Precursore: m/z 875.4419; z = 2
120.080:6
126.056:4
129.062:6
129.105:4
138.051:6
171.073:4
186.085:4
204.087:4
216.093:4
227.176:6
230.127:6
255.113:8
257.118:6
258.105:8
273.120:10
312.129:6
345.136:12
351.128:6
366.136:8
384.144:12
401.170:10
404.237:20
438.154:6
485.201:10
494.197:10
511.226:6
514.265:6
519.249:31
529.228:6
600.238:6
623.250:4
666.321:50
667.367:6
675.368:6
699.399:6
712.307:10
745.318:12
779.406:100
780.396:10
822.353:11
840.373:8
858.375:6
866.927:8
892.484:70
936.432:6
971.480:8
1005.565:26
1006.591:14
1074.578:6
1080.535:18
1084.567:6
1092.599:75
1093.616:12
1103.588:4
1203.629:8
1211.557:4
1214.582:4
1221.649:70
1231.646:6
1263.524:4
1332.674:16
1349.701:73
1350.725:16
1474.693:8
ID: GASGQQESLILFDQTR
Confidence: very high
Modifications: none | Calculated mass: 1748.8693 Da | Intensity explained: 71% | Bond coverage: 10 of 15 | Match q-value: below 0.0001 | From protein: Mucin 5B, oligomeric mucus/gel-forming (MUC5B, A0A8W4FBP7) | Location: 3796-3811 | Species: Sus scrofa | Stretches of unproven order: G1-G4, D13-Q14, T15-R16
Ion assignments:
120.080:6 imm F
126.056:4 n/a
129.062:6 n/a
129.105:4 n/a
138.051:6 n/a
171.073:4 n/a
186.085:4 GQ internal
204.087:4 n/a
216.093:4 n/a
227.176:6 LI internal
230.127:6 n/a
255.113:8 b4-H2O
257.118:6 n/a
258.105:8 n/a
273.120:10 b4
312.129:6 n/a
345.136:12 n/a
351.128:6 n/a
366.136:8 n/a
384.144:12 b5-NH3
401.170:10 b5
404.237:20 n/a
438.154:6 n/a
485.201:10 n/a
494.197:10 n/a
511.226:6 b6-H2O
514.265:6 n/a
519.249:31 y4
529.228:6 b6
600.238:6 n/a
623.250:4 n/a
666.321:50 y5
667.367:6 n/a
675.368:6 y11++
699.399:6 n/a
712.307:10 n/a
745.318:12 b8
779.406:100 y6
780.396:10 n/a
822.353:11 n/a
840.373:8 b9-H2O
858.375:6 n/a
866.927:8 p-NH3++
892.484:70 y7
936.432:6 n/a
971.480:8 b10
1005.565:26 y8
1006.591:14 n/a
1074.578:6 y9-H2O
1080.535:18 n/a
1084.567:6 b11
1092.599:75 y9
1093.616:12 n/a
1103.588:4 n/a
1203.629:8 y10-H2O
1211.557:4 n/a
1214.582:4 b12-NH3
1221.649:70 y10
1231.646:6 b12
1263.524:4 n/a
1332.674:16 y11-NH3
1349.701:73 y11
1350.725:16 n/a
1474.693:8 b14

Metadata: The sample originates from Sus scrofa domesticus. Sample conditions: material: spermatozoa. Digestion enzyme: trypsin. The instrument was TripleTOF 5600.